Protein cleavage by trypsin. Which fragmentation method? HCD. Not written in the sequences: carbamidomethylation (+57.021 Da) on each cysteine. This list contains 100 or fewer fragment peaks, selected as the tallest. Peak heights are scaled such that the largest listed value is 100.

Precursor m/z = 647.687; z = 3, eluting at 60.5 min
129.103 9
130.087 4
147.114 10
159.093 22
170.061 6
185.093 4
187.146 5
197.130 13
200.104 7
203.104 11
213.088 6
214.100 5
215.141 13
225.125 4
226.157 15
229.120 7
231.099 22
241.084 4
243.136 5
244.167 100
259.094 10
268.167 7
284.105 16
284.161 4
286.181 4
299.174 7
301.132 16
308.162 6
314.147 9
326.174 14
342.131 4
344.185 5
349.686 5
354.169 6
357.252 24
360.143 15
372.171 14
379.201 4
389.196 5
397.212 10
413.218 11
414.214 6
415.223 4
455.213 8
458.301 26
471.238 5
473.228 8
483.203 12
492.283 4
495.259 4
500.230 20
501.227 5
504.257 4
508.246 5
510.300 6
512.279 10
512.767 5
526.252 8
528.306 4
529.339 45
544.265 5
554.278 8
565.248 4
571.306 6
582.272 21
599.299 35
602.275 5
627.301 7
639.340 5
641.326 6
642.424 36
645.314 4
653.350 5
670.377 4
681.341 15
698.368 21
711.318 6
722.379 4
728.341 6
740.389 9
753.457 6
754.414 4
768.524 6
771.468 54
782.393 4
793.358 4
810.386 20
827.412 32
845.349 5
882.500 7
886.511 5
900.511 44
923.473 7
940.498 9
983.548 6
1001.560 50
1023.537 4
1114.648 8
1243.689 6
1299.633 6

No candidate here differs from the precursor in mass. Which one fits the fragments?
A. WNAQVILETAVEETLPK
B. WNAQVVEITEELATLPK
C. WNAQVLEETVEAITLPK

Answer: B
How many b and y ions match? 8 for A, 19 for B and 11 for C.

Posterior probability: 99%
Assignments: y1 +K 147.114; y2 +P 244.167; y3 +L 357.252; y4 +T 458.301; y5 +A 529.339; y6 +L 642.424; y7 +E 771.468; y8 +E 900.511; y9 +T 1001.560; y10 +I 1114.648; y11 +E 1243.689; b2 +WN 301.132; b3 +A 372.171; b4 +Q 500.230; b5 +V 599.299; b6 +V 698.368; b7 +E 827.412; b8 +I 940.498; b11 +TEE 1299.633; y1-H2O 129.103; y1-NH3 130.087; y2-H2O 226.157; y7-H2O 753.457; y8-H2O 882.500; y9-H2O 983.548; y9-H2O 2+ 492.283; b2-NH3 284.105; b4-NH3 483.203; b5-NH3 582.272; b6-NH3 681.341; b7-NH3 810.386; b8-NH3 923.473; b9-H2O 1023.537; a5 571.306; a6 670.377; internal-IT-CO 187.146; internal-IT-H2O 197.130; internal-AQ 200.104; internal-TE-CO 203.104; internal-TE-H2O 213.088; internal-IT 215.141; internal-EI-H2O 225.125; internal-VE 229.120; internal-TE 231.099; internal-EE-H2O 241.084; internal-EI 243.136; internal-EE 259.094; internal-LAT-H2O 268.167; internal-LAT 286.181; internal-AQV 299.174; internal-NAQ 314.147; internal-EIT-H2O 326.174; internal-TEE-H2O 342.131; internal-EIT 344.185; internal-TEE 360.143; internal-NAQV 413.218; internal-ELAT 415.223; internal-EITE 473.228; immonium W 159.093